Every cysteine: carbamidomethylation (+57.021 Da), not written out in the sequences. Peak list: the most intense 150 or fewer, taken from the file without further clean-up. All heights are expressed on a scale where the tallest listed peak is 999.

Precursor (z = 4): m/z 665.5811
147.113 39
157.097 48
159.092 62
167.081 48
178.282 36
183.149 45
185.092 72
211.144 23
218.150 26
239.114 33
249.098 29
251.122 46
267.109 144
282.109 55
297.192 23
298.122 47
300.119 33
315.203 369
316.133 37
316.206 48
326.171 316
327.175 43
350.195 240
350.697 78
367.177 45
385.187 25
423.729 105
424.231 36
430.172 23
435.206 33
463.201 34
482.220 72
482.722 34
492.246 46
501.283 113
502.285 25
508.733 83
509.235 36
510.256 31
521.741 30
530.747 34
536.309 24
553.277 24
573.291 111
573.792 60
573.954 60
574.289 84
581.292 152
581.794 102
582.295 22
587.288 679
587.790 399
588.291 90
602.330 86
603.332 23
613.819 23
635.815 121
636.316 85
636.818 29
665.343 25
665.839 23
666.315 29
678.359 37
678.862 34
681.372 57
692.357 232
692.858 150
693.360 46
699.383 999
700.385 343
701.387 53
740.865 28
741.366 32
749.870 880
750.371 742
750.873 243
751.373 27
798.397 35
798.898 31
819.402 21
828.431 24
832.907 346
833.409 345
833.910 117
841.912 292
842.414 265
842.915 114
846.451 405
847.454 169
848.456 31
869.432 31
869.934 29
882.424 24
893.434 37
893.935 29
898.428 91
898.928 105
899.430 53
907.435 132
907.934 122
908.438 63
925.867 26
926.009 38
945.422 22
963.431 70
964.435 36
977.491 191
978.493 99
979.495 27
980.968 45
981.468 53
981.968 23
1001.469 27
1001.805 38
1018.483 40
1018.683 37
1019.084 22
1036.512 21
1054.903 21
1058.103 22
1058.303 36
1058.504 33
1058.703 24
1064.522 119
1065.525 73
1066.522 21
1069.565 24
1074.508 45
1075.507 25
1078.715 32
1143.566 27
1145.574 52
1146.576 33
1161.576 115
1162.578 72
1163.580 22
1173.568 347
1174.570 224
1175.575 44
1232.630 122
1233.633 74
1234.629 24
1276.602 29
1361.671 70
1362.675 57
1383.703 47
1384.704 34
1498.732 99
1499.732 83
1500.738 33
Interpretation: HEYFRETPLPIDPSMFPTWPAK [secure]
Modifications: none; Calculated monoisotopic mass: 2658.2941 Da; Precursor mass error: +0.5 ppm; Precursor neutral mass: 2658.295 Da; Order taken from the database: H1-E2, F4-R5, E6-T7
Assigned peaks: y6 = 699.383, b12++ = 749.870, b12++ M+1 = 750.371, b9++ = 587.288, y7 = 846.451, b9++ M+1 = 587.790, y3 = 315.203, b9 = 1173.568, b14-H2O++ = 832.907, b14-H2O++ M+1 = 833.409, y6 M+1 = 700.385, internal PID = 326.171, b14++ = 841.912, b14++ M+1 = 842.414, b12++ M+2 = 750.873, y6++ = 350.195, b11++ = 692.357, b9 M+1 = 1174.570, y8 = 977.491, y7 M+1 = 847.454, y10++ = 581.292, b11++ M+1 = 692.858, b2 = 267.109, b15++ = 907.435, b15++ M+1 = 907.934, b10++ = 635.815, y9 = 1064.522, b14-H2O++ M+2 = 833.910, y10 = 1161.576, b14++ M+2 = 842.915, y4 = 501.283, y7++ = 423.729, b15-H2O++ M+1 = 898.928, y10++ M+1 = 581.794, b12 = 1498.732, y8 M+1 = 978.493, b15-H2O++ = 898.428, b9++ M+2 = 588.291, y5 = 602.330, b10++ M+1 = 636.316, b12 M+1 = 1499.732, y6++ M+1 = 350.697, y9 M+1 = 1065.525, internal PS = 185.092, b7++ = 482.220, y10 M+1 = 1162.578, b7 = 963.431, b15++ M+2 = 908.438, immonium W = 159.092, y6-H2O = 681.372, internal DPS-H2O = 282.109, y6 M+2 = 701.387, b16++ M+1 = 981.468, b15-H2O++ M+2 = 899.430, a9 = 1145.574, internal PS-CO = 157.097, y3 M+1 = 316.206, internal PS-H2O = 167.081, internal PSM-H2O = 298.122, b11 = 1383.703, b11++ M+2 = 693.360, internal PL-CO = 183.149, b16++ = 980.968, b5++ = 367.177, b9 M+2 = 1175.575, internal PID M+1 = 327.175, y1 = 147.113, internal PSM = 316.133, b7 M+1 = 964.435, y7++ M+1 = 424.231, b13++ = 798.397, b7++ M+1 = 482.722, internal PSMF = 463.201, b11 M+1 = 1384.704, b8++ = 530.747, a2 = 239.114, internal DPS = 300.119, a9 M+1 = 1146.576, b12 M+2 = 1500.738, b12-H2O++ M+1 = 741.366, y7 M+2 = 848.456, b13++ M+1 = 798.898, internal PIDPS = 510.256, b8-H2O++ = 521.741, y11 = 1276.602, b10++ M+2 = 636.818, b2-H2O = 249.098, b12-H2O++ = 740.865, b12++ M+3 = 751.373, y8 M+2 = 979.495, y10-H2O = 1143.566, y2 = 218.150, y4 M+1 = 502.285, internal PTW = 385.187, internal PLPID = 536.309, internal PTWPA = 553.277, internal PL = 211.144, y3-H2O = 297.192, y5 M+1 = 603.332, b16++ M+2 = 981.968, b3 = 430.172, y10 M+2 = 1163.580, b7-H2O = 945.422, y10++ M+2 = 582.295, y9 M+2 = 1066.522

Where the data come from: Species listed for the study: Homo sapiens and Mus musculus. Enzyme: trypsin. Peptides were fragmented with HCD and the spectra were recorded on Orbitrap Fusion Lumos.